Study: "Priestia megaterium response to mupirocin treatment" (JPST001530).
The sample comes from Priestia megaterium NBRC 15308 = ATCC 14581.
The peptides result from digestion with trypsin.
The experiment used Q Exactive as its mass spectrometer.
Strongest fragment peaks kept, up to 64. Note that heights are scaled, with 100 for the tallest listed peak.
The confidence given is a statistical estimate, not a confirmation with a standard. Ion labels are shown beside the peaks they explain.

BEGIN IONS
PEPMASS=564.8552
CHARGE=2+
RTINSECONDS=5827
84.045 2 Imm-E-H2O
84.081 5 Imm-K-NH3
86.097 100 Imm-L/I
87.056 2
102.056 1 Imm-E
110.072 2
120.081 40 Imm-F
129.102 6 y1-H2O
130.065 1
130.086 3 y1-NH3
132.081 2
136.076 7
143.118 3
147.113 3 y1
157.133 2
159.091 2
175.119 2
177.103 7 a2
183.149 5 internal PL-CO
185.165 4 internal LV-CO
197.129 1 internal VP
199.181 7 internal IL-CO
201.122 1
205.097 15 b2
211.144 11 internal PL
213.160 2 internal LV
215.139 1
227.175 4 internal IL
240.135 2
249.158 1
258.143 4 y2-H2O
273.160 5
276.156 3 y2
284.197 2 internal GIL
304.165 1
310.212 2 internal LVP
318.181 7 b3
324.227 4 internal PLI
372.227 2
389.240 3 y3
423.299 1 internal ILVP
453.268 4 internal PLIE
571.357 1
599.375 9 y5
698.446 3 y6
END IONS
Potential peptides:
* FGILVPLIEK	firm, 99%
Molecular formula: C56H93N11O13
Calculated monoisotopic mass: 1127.6954 Da
Mass error: +0.4 ppm
Matched intensity: 87%
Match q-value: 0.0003
Protein match: NUDIX domain protein (BG04_4831, A0A0B6AWG3)
Neutral mass: 1127.696 Da
Residues the ladder does not order: F1-G2, P6-L7